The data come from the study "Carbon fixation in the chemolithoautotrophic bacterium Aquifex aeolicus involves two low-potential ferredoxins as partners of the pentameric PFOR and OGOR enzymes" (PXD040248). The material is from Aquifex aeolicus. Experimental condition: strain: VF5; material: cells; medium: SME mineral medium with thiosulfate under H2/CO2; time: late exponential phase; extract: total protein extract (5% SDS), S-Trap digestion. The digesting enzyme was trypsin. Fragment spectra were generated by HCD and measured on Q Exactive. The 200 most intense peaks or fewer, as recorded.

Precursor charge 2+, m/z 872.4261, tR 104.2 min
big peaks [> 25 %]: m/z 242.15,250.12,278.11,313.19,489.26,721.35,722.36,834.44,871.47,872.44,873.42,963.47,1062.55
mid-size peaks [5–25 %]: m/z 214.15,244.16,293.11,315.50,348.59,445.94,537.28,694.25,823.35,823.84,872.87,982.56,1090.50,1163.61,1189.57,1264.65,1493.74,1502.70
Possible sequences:
1. NYTTTTVELPSNEFK (prob. 99%)
Modifications: none
Elemental formula: C77H118N18O28
Theoretical neutral mass: 1742.8363 Da
Matched intensity: 35%
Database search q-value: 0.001
Source protein: Ribonuclease Y (rny, O67622)
Protein positions: 246-260
Order taken from the database: N1-Y2, P10-S11, N12-K15
Peaks accounted for:
- 250.12: a_2
- 278.11: b_2
- 537.28: y_4
- 721.35: y_6
- 834.44: y_7
- 963.47: y_8
- 1062.55: y_9
- 1163.61: y_10
- 1189.57: b_11-H2O
- 1264.65: y_11